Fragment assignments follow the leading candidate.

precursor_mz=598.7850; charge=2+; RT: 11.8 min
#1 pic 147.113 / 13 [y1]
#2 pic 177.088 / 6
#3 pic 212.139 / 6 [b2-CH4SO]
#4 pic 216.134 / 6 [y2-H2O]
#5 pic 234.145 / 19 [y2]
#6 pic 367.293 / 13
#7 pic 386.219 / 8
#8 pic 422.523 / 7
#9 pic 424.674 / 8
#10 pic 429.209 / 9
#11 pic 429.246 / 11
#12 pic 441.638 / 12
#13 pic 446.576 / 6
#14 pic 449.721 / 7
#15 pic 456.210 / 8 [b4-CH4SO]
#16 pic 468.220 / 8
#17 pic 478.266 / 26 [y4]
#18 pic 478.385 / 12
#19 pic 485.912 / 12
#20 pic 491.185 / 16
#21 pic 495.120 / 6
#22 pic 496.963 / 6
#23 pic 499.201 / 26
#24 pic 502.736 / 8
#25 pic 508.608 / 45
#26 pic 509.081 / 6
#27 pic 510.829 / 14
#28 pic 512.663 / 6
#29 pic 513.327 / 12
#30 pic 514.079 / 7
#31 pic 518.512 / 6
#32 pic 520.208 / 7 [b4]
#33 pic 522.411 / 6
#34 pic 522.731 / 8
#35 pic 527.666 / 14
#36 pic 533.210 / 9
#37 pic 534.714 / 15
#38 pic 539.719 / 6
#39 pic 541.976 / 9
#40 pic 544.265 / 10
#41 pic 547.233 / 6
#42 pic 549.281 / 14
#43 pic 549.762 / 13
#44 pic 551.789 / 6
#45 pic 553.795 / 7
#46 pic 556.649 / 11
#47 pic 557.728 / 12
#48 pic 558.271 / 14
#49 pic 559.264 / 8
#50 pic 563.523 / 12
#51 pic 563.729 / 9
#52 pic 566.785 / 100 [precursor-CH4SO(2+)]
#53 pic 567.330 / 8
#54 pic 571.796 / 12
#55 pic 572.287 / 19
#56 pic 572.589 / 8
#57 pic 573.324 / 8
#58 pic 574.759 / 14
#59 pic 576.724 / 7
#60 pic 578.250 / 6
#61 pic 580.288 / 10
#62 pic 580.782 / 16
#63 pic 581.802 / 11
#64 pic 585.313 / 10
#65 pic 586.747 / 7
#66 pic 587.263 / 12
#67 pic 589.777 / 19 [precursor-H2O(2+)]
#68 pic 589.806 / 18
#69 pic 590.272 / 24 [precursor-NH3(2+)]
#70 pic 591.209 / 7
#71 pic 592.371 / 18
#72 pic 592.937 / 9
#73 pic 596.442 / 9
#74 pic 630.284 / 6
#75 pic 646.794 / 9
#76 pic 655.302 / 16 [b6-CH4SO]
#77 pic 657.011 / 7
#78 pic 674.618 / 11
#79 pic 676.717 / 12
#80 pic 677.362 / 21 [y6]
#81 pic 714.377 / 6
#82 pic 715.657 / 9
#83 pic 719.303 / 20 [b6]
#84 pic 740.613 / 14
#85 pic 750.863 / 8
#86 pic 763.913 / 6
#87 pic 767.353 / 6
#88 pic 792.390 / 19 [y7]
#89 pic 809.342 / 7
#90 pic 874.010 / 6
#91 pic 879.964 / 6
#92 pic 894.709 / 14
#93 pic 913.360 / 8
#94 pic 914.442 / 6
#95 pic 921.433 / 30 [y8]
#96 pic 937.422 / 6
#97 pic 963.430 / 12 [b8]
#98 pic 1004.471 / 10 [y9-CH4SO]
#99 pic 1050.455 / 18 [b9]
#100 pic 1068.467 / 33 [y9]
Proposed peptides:
  KM[Oxidation]EDQAPFSK (prob. 0.99)
Chemical formula: C51H81N13O18S; Protein match: Myosin F (TGME49_278870, A0A125YRU2); Position in protein: 1289-1298

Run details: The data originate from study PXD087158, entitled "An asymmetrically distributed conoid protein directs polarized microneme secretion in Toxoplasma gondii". Sample species: Toxoplasma gondii ME49. Sample conditions: extract: streptavidin enrichment of biotinylated proteins, in-gel tryptic digest. The digest was prepared with trypsin.